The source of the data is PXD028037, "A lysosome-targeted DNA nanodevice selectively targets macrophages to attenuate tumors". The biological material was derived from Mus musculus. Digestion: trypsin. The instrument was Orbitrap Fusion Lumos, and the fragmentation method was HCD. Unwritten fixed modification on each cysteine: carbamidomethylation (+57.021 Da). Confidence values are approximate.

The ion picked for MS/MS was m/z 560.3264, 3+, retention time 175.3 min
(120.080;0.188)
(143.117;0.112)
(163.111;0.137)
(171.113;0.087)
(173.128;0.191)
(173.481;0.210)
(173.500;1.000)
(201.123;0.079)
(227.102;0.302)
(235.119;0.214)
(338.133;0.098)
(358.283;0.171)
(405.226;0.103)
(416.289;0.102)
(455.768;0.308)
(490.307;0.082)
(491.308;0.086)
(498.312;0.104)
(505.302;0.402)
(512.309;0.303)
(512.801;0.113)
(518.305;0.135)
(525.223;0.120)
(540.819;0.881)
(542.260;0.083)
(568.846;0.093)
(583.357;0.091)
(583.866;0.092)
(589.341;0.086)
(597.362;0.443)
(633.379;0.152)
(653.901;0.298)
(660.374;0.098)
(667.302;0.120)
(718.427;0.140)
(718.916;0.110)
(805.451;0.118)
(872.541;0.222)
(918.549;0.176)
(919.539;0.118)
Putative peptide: GLPHIAAVLHALLEQP 99%
Formula: C78H127N21O20
Precursor error: +0.4 ppm
Explained intensity: 44%
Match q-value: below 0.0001
Protein match: Leucine-rich repeat and calponin homology domain-containing protein 4 (Q8C2M4)
Interpreted peaks: 143.117 a2; 171.113 b2; 227.102 y2-NH3; 235.119 internal PH; 405.226 b4; 505.302 b10^2+; 518.305 b5; 540.819 b11^2+; 589.341 b6; 597.362 b12^2+; 653.901 b13^2+; 660.374 b7; 718.427 b14^2+; 872.541 b9